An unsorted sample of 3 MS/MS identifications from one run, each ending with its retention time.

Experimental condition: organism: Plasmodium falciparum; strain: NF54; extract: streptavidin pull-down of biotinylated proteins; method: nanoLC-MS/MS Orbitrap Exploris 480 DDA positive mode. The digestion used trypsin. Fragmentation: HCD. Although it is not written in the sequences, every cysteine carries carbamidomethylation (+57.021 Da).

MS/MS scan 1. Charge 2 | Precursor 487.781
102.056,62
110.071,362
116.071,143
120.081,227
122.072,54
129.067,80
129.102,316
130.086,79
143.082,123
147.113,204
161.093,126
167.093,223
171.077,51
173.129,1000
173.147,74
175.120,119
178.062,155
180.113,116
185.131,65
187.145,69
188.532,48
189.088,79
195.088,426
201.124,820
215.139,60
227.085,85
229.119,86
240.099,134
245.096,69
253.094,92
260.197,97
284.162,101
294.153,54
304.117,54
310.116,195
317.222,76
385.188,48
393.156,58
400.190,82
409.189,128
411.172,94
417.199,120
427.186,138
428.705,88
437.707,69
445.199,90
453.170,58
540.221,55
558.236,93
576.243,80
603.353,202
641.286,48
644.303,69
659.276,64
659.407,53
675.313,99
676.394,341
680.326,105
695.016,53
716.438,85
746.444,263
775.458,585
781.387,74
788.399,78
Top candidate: DLSTQIGLK, very high, 99%
Marked peaks:
a2	201.124
y1-H2O	129.102
y7	746.444
y1	147.113
b4	417.199
y2	260.197
b2	229.119
y1-NH3	130.086
y3	317.222
y6	659.407
Eluted at 26.8 min

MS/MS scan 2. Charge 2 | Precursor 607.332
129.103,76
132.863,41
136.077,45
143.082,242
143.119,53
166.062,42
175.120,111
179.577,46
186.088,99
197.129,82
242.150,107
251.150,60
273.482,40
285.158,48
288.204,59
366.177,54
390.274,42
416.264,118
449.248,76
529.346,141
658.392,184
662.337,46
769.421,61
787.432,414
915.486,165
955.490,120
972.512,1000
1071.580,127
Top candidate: AAVGQEEIQLR, very high, 99%
Marked peaks:
y8	972.512
y6	787.432
b2	143.082
y5	658.392
y7	915.486
y4	529.346
y9	1071.580
y8-NH3	955.490
y3	416.264
y1	175.120
b3	242.150
GQ internal	186.088
y7-H2O^2+	449.248
y6-H2O	769.421
y2	288.204
VGQ internal	285.158
Eluted at 23.3 min

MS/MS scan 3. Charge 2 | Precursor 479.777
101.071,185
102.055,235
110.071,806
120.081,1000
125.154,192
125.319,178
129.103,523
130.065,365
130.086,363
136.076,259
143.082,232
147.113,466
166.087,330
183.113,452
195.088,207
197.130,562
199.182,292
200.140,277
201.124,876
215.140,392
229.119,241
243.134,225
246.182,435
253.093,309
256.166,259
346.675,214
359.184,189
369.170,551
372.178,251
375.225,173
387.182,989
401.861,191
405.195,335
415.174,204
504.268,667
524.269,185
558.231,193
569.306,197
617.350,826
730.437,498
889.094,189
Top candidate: EVIIEEVK, very high, 99%
Marked peaks:
a2	201.124
y5	617.350
y4	504.268
y1-H2O	129.103
y6	730.437
y1	147.113
y2	246.182
y1-NH3	130.086
IEE internal	372.178
b2	229.119
a1	102.055
y3	375.225
Eluted at 24.5 min